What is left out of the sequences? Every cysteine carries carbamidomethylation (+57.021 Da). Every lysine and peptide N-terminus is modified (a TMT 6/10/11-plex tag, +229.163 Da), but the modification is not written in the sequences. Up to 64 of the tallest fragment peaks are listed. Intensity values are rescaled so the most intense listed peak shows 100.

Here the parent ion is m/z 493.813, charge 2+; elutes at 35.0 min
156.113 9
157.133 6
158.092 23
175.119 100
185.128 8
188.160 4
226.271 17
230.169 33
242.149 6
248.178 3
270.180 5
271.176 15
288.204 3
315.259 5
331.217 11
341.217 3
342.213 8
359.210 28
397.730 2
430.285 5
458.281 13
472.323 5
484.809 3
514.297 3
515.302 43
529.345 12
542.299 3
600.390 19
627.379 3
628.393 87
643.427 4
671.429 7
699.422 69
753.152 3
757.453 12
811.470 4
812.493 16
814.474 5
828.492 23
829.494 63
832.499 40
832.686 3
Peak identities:
y1 +R: 175.12
y2 +L: 288.20
y4 +LA: 472.32
y5 +G: 529.35
b1 +E: 359.21
b2 +V: 458.28
b3 +G: 515.30
b5 +LA: 699.42
y1-NH3: 158.09
y2-NH3: 271.18
y3-NH3: 342.21
a1: 331.22
a2: 430.29
a5: 671.43
precursor-H2O^2: 484.81
LA-CO internal: 157.13
LA internal: 185.13
GLA internal: 242.15
VGL internal: 270.18
VGLA internal: 341.22
whole tag: 230.17
Putative peptide: EVGLALR
Estimated confidence: very high
Mods: only the fixed ones; Molecular formula: C41[13C]4H80N11[15N]O12; Calculated mass: 985.6123 Da; Bond coverage: 5 of 6; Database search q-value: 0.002; Neutral mass: 985.611 Da

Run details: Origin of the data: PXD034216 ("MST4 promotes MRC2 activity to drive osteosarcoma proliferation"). The sample derives from Homo sapiens. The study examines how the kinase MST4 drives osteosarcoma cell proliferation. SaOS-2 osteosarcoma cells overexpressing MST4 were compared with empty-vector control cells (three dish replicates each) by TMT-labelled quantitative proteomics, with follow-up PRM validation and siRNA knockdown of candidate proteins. Sample conditions: strain: SaOS-2; material: osteosarcoma cells; tmt mix: MST4 overexpression and empty vector control, three replicates each. The digesting enzyme was trypsin. Acquired on Orbitrap Fusion with HCD.